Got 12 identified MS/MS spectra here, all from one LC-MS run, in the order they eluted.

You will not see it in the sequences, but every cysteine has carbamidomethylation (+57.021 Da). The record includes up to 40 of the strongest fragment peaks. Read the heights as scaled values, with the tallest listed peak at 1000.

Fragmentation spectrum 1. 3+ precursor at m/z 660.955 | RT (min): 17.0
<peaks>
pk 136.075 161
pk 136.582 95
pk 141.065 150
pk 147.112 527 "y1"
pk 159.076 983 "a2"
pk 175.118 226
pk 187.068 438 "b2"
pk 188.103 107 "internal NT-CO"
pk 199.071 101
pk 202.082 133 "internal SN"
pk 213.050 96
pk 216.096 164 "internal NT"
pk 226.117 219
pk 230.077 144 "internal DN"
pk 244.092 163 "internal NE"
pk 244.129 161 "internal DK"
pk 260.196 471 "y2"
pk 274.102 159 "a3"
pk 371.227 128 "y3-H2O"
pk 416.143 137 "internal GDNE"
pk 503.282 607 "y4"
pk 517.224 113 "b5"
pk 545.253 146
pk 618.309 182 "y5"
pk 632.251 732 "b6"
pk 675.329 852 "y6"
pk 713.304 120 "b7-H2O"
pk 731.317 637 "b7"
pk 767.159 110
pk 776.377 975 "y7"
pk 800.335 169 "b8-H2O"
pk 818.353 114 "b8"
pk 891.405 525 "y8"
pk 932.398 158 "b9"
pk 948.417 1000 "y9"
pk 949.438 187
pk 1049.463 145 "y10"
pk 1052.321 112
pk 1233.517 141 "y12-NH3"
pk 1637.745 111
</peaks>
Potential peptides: {"DADKSDVSNTGDTGDNEIK": 0.90}
Calculated mass: 1979.8556 Da
Share of listed intensity explained: 86%
Backbone bonds with an ion: 14 of 18
Protein match: GRIP domain-containing protein (PHATR_43803, B5Y4C9)
Taxon: Phaeodactylum tricornutum
Stretches of unproven order: D1-A2, D3-S5, N16-E17

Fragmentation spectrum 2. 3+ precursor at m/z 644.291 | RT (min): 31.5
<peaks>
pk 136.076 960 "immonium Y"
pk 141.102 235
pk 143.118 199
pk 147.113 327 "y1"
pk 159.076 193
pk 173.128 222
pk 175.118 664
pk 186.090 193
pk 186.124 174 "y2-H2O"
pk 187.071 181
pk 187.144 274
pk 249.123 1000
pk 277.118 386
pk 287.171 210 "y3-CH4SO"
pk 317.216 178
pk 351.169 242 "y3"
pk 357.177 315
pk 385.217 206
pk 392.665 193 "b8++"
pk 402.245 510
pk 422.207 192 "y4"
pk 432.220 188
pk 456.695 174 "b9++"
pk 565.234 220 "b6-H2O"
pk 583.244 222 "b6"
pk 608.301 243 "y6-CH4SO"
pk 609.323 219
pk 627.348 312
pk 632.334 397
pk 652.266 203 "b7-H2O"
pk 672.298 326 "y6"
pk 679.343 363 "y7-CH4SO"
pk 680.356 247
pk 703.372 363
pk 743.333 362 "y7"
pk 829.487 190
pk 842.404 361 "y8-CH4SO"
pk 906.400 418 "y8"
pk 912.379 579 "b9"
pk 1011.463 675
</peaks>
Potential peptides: {"SDHGSVSNQLYASYAM[+15.9949]GK": 0.99}
Calculated mass: 1929.8527 Da
Share of listed intensity explained: 44%
Backbone bonds with an ion: 9 of 17
Protein match: Vacuolar proton pump subunit B (PHATRDRAFT_24978, B7FQQ8)
Taxon: Phaeodactylum tricornutum
Stretches of unproven order: S1-V6, S7-N8, S13-Y14, M16-G17

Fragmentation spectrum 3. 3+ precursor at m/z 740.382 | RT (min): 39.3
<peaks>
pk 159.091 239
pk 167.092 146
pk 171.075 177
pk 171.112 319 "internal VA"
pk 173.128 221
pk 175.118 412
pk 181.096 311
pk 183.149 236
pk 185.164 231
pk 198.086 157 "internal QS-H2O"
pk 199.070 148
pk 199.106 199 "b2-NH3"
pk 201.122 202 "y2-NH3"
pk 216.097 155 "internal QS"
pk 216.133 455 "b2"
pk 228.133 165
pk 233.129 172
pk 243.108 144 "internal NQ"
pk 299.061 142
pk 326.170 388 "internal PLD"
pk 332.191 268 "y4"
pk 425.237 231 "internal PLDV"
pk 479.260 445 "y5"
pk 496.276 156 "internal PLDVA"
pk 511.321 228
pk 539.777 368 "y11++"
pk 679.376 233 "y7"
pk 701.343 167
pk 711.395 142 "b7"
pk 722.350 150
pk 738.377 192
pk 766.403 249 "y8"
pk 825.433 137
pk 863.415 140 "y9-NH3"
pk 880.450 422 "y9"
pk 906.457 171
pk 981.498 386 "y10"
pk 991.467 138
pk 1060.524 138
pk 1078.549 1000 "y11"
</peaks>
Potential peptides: {"SKPLDVANQSTPTNSSIFGGAK": 0.90}
Calculated mass: 2218.1230 Da
Share of listed intensity explained: 61%
Backbone bonds with an ion: 9 of 21
Protein match: RRM domain-containing protein (PHATRDRAFT_43274, B7FR73)
Taxon: Phaeodactylum tricornutum
Stretches of unproven order: S1-K2, P3-A7, N8-T11, S16-I17, G19-K22

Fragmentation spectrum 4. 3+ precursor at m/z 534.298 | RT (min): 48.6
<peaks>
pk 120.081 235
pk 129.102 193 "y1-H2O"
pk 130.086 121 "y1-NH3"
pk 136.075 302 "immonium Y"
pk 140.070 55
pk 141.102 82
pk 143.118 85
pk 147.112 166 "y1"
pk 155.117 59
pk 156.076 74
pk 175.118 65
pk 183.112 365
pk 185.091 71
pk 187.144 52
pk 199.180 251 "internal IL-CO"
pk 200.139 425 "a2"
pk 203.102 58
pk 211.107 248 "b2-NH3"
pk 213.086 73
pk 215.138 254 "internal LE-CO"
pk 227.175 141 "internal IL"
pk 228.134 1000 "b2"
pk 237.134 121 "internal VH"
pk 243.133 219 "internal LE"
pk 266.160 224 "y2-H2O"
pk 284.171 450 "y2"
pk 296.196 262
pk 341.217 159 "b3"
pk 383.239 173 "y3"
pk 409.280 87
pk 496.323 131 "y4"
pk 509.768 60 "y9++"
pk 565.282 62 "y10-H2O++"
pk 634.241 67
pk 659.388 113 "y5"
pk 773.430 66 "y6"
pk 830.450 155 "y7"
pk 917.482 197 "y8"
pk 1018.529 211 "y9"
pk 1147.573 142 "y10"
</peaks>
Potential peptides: {"LNILETSGNYLVHK": 0.90}
Calculated mass: 1599.8621 Da
Share of listed intensity explained: 77%
Backbone bonds with an ion: 12 of 13
Protein match: Large ribosomal subunit protein uL4c (rpl4, A0T0H9)
Taxon: Phaeodactylum tricornutum
Stretches of unproven order: L1-N2

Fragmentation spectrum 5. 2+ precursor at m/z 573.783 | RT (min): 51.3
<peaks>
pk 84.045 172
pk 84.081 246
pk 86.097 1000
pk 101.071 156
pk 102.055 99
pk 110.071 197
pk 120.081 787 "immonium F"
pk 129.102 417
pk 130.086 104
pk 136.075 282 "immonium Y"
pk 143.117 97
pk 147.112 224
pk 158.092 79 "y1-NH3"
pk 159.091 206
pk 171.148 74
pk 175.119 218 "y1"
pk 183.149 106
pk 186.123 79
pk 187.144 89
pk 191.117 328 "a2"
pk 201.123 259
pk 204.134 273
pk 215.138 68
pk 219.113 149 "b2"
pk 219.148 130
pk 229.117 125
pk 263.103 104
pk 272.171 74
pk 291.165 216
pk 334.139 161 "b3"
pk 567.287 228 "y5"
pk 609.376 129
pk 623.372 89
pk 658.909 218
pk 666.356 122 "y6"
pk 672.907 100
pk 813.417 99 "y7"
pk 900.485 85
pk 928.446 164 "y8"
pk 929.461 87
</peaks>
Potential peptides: {"AFDFVTAGYR": 0.99}
Calculated mass: 1145.5506 Da
Share of listed intensity explained: 33%
Backbone bonds with an ion: 5 of 9
Protein match: Oxidation resistance protein 1 (PTTT1_LOCUS22767, A0A8J9S6W2)
Taxon: Phaeodactylum tricornutum
Stretches of unproven order: A1-F2, T6-Y9

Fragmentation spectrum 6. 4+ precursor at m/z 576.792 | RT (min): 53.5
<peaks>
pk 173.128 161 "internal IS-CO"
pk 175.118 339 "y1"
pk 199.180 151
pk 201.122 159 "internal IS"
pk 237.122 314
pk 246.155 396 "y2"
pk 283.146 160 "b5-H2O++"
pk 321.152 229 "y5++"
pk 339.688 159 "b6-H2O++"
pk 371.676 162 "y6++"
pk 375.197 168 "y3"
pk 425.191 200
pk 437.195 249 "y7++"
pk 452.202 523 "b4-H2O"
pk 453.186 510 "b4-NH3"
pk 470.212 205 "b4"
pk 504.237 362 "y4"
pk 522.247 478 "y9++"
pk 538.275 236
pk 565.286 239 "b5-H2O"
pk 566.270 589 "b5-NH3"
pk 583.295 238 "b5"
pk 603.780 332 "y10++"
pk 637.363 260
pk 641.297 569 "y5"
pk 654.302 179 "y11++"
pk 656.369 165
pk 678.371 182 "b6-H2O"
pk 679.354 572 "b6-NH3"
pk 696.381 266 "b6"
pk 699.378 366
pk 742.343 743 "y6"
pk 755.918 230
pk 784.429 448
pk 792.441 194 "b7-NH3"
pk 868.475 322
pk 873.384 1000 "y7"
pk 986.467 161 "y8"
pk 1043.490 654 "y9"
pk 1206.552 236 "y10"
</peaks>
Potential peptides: {"QFGHILISTTYGIMTHEEAR": 0.99}
Calculated mass: 2303.1369 Da
Share of listed intensity explained: 79%
Backbone bonds with an ion: 14 of 19
Protein match: 40S ribosomal protein S15a (PHATRDRAFT_23691, B7GCP9)
Taxon: Phaeodactylum tricornutum
Stretches of unproven order: Q1-H4, I7-T9

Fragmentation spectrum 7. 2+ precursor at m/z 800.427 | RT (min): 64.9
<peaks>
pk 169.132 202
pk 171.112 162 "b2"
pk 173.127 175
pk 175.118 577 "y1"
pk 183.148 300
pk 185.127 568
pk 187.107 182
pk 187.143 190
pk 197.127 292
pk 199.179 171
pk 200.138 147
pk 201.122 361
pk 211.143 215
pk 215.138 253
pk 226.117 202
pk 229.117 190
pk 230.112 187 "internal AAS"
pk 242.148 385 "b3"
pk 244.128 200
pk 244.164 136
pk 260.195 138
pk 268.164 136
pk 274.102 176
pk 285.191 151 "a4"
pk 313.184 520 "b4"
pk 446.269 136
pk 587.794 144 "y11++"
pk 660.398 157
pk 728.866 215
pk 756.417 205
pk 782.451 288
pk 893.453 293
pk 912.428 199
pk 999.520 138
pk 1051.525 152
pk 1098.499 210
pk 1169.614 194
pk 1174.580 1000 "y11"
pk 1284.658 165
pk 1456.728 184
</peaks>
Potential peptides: {"GLAAIPLLCAAASESR": 0.90}
Calculated mass: 1598.8450 Da
Share of listed intensity explained: 32%
Backbone bonds with an ion: 5 of 15
Protein match: ACB domain-containing protein (PTTT1_LOCUS22895, A0A8J9S949)
Taxon: Phaeodactylum tricornutum
Stretches of unproven order: G1-L2, P6-S15

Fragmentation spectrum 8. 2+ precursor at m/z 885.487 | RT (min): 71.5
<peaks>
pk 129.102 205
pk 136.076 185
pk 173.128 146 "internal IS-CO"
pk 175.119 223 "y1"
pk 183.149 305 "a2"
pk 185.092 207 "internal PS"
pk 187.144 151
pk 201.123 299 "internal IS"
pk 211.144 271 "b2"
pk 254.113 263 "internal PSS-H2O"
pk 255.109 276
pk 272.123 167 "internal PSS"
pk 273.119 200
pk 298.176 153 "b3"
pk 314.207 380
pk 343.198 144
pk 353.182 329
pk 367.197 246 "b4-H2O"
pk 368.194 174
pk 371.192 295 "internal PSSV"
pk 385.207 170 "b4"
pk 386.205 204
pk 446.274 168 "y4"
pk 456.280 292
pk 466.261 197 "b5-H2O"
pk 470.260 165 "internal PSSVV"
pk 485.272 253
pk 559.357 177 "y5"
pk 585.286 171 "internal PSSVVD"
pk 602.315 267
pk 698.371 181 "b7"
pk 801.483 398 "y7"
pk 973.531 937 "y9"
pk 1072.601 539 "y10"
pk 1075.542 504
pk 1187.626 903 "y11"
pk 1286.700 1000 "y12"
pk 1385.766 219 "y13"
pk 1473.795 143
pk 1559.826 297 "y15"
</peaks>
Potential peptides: {"LPSSVVDVGDLEIAISR": 0.99}
Calculated mass: 1768.9571 Da
Share of listed intensity explained: 69%
Backbone bonds with an ion: 11 of 16
Protein match: Plastid lipid-associated protein/fibrillin conserved domain-containing protein (PTTT1_LOCUS11711, A0A8J9S553)
Taxon: Phaeodactylum tricornutum
Stretches of unproven order: L1-P2, G9-D10, L11-E12, A14-S16

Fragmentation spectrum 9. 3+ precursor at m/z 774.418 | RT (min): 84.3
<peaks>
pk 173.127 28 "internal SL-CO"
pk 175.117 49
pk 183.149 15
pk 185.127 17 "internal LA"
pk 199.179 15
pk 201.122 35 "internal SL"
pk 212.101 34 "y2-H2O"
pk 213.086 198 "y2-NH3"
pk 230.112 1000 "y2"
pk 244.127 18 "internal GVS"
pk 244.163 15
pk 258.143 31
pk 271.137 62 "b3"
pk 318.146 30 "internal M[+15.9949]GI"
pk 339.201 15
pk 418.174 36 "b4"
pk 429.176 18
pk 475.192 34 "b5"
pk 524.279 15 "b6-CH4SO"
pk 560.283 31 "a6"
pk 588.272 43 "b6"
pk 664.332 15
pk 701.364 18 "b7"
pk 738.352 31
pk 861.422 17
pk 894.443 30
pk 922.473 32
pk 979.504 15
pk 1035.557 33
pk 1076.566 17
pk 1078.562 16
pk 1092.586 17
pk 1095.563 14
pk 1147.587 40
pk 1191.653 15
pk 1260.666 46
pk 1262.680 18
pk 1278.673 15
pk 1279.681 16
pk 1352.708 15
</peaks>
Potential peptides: {"AAQM[+15.9949]GILALMVHEQLGVSLIPN": 0.90}
Calculated mass: 2320.2283 Da
Share of listed intensity explained: 74%
Backbone bonds with an ion: 6 of 21
Stretches of unproven order: A1-Q3, A8-I20, P21-N22

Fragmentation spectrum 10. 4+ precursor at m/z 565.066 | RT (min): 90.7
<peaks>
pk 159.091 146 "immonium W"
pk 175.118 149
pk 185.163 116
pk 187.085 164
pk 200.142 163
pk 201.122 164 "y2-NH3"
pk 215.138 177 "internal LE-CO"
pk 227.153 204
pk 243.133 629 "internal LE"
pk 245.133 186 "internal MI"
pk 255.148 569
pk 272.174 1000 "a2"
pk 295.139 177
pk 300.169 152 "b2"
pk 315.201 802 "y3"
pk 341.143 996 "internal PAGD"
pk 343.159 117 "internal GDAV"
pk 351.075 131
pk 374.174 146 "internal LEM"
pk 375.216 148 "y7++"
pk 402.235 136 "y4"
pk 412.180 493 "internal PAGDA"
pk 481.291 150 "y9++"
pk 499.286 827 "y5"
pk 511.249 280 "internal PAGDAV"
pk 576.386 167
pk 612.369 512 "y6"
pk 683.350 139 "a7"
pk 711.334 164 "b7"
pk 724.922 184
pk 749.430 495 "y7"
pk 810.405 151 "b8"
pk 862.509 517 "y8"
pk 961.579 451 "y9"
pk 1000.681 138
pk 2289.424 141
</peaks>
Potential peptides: {"WLPAGDAVLEMIVLHLPSPAK": 0.99}
Calculated mass: 2256.2340 Da
Share of listed intensity explained: 80%
Backbone bonds with an ion: 10 of 20
Protein match: Tr-type G domain-containing protein (PTTT1_LOCUS10886, A0A8J9X1A3)
Taxon: Phaeodactylum tricornutum
Stretches of unproven order: W1-L2, P3-A7, L9-I12, P19-K21

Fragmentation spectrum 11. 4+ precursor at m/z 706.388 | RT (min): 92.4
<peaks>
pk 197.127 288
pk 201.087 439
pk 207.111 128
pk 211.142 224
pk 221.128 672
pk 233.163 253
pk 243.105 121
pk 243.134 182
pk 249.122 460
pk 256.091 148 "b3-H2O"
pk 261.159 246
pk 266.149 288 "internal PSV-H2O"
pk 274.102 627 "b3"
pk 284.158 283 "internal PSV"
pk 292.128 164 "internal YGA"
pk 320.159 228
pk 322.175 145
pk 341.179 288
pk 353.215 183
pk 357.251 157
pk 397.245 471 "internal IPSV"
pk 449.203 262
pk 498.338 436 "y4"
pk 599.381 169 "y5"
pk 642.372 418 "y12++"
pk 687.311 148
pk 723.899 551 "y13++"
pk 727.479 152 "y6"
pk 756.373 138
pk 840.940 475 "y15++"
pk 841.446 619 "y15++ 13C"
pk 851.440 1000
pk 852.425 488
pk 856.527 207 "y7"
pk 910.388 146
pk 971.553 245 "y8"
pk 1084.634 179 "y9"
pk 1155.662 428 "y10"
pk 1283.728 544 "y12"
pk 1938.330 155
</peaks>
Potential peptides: {"GDTIFIPSVLVSFYGAALDEKTPLLR": 0.90}
Calculated mass: 2821.5266 Da
Share of listed intensity explained: 50%
Backbone bonds with an ion: 11 of 25
Protein match: GLNA, glutamine synthase (GLNA, B7G6Q6)
Taxon: Phaeodactylum tricornutum
Stretches of unproven order: G1-T3, I4-V11, S12-F13, G15-A16, P23-R26

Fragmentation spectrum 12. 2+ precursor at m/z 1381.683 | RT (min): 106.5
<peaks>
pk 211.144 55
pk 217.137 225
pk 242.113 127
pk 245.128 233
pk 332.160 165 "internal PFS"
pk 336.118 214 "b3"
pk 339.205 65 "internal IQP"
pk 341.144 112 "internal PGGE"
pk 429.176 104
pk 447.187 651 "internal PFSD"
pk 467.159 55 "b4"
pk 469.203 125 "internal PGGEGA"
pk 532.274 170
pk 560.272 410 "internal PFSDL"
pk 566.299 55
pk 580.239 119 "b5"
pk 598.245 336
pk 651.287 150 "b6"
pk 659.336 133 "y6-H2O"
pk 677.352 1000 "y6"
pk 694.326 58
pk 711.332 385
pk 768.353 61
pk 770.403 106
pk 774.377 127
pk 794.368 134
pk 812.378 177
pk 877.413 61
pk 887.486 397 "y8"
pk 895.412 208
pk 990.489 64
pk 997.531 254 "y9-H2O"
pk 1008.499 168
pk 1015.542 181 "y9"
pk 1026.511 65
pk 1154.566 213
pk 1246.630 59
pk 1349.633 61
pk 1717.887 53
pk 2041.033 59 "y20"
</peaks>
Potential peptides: {"DGYMLAAPGGEGAEITTIQPLPFSDLV": 0.90}
Calculated mass: 2761.3520 Da
Share of listed intensity explained: 55%
Backbone bonds with an ion: 8 of 26
Protein match: 60S ribosomal protein L21 (PTTT1_LOCUS7549, A0A8J9S110)
Taxon: Phaeodactylum tricornutum
Stretches of unproven order: D1-Y3, P8-I18, P20-L21, P22-V27

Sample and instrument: organism=Phaeodactylum tricornutum. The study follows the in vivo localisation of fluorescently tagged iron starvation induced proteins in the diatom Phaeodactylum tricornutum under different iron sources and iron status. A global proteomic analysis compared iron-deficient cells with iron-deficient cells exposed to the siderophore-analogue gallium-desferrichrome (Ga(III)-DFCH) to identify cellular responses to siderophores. Cells grown in Mf medium, then 3 days iron-deficient ± 1 µM Ga(III)-DFCH; sonication with digitonin, acetone precipitation, trypsin digestion, ZipTip desalting; nanoLC C18 50 cm, 2 h gradient, Q Exactive Plus, HCD Top20 DDA. Recorded for this sample: material: cells. Digestion of the proteins employed trypsin. The spectra were recorded on Q Exactive Plus.